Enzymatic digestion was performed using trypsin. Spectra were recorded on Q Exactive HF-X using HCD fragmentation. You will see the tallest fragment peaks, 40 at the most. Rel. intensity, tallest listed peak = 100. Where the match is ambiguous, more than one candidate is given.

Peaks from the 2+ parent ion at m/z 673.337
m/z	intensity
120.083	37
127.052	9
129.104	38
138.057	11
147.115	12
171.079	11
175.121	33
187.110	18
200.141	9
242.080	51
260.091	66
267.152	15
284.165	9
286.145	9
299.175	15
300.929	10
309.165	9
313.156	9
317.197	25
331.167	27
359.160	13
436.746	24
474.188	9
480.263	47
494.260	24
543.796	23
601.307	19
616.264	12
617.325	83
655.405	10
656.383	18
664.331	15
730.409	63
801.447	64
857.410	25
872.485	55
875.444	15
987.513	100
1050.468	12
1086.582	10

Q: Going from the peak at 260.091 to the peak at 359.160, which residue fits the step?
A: The gap amounts to 99.069; the matching residue is valine (V) at residue mass 99.068.

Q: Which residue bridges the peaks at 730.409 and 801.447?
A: Subtraction gives 71.038, which matches the residue mass of alanine (A) (71.037).

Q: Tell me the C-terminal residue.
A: Arginine, i.e. R.

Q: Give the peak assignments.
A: 175.12 [y1 +R], 317.20 [y3 +AA], 480.26 [y4 +Y], 617.33 [y5 +H], 730.41 [y6 +L], 801.45 [y7 +A], 872.49 [y8 +A], 436.75 [y8^2+], 987.51 [y9 +D], 494.26 [y9^2+], 1086.58 [y10 +V], 543.80 [y10^2+], 601.31 [y11^2+ +D], 260.09 [b3 +GSD], 359.16 [b4 +V], 474.19 [b5 +D], 616.26 [b7 +AA], 127.05 [b2-H2O], 242.08 [b3-H2O], 331.17 [a4], 664.33 [precursor-H2O^2+], 286.15 [VDA internal]

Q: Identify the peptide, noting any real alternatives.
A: GSDVDAALHYAAR (confidence 99%)

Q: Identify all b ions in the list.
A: b3, b4, b5 and b7.